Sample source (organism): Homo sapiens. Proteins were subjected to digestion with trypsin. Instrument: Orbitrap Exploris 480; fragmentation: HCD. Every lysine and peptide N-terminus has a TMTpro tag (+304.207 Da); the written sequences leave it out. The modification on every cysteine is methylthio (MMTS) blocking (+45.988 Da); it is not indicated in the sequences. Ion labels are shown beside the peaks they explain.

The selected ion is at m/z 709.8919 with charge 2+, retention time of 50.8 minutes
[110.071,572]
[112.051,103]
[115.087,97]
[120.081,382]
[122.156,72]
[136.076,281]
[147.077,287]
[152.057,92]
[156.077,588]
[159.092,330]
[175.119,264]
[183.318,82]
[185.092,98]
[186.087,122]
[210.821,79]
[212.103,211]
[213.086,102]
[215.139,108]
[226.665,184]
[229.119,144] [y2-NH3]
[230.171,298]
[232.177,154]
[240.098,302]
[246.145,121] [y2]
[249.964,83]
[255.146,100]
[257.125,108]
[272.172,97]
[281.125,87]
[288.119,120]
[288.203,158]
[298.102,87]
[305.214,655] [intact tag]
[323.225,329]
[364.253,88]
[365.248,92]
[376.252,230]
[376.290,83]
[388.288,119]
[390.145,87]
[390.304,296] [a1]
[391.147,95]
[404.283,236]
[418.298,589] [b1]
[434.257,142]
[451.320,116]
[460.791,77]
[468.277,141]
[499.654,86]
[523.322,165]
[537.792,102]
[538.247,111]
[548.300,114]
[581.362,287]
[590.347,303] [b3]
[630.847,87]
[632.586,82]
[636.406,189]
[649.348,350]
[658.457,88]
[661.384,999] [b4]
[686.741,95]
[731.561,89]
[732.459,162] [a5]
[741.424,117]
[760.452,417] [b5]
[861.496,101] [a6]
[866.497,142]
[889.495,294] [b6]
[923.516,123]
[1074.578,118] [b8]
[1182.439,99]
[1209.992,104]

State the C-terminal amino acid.
N = asparagine.

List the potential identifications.
LGDAVEQGVIN (prob. 99%)

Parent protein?
Glycine--tRNA ligase (GARS1, P41250), residues 392 to 402.

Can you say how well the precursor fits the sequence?
The theoretical value, m/z 709.8942, yields a relative error of -3.2 ppm.